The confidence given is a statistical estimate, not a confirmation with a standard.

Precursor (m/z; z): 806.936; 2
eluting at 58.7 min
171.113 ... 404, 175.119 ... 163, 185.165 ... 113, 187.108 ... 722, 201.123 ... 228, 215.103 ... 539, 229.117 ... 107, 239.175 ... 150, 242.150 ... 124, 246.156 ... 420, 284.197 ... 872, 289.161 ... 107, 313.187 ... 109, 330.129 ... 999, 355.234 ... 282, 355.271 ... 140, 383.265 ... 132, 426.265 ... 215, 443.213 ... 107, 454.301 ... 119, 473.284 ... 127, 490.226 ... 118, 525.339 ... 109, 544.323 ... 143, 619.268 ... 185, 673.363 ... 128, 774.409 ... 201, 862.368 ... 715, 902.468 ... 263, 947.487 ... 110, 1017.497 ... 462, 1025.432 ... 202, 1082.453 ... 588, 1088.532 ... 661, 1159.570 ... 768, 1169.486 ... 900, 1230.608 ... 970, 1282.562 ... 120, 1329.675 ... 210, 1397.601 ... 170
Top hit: VALVAAADQTEAALNR
Chance of being right: 0.99
Elemental formula: C68H117N21O24 | Calculated monoisotopic mass: 1611.8580 Da | Bonds covered: 13 of 15 | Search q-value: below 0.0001 | Residues the ladder does not order: V1-A2, A13-L14
Fragment assignments: 1230.608 (y12); 284.197 (b3); 1159.570 (y11); 1088.532 (y10); 1017.497 (y9); 171.113 (b2); 355.234 (ALVA internal); 902.468 (y8); 1329.675 (y13); 774.409 (y7); 175.119 (y1); 544.323 (y5); 355.271 (a4); 383.265 (b4); 673.363 (y6); 473.284 (y4); 242.150 (VAA internal); 454.301 (b5); 313.187 (VAAA internal); 525.339 (b6); 289.161 (y2)
Likely interfering peptide: DVDLSGYGWEEDAR (2+), giving 215.103 (b2); 246.156 (y2); 330.129 (b3); 443.213 (b4); 490.226 (y4); 619.268 (y5); 862.368 (y7); 1025.432 (y8); 1082.453 (y9); 1169.486 (y10); 1282.562 (y11); 1397.601 (y12)

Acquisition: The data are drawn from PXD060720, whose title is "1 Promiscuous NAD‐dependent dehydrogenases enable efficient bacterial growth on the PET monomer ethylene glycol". Species: Paracoccus denitrificans SD1. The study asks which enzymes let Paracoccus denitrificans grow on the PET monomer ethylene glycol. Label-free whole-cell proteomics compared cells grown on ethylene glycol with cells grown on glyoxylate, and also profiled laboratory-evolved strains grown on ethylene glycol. Sample details: material: cells. The digestion used trypsin. The peptide ions were fragmented by HCD; the mass spectrometer was Orbitrap Exploris 480.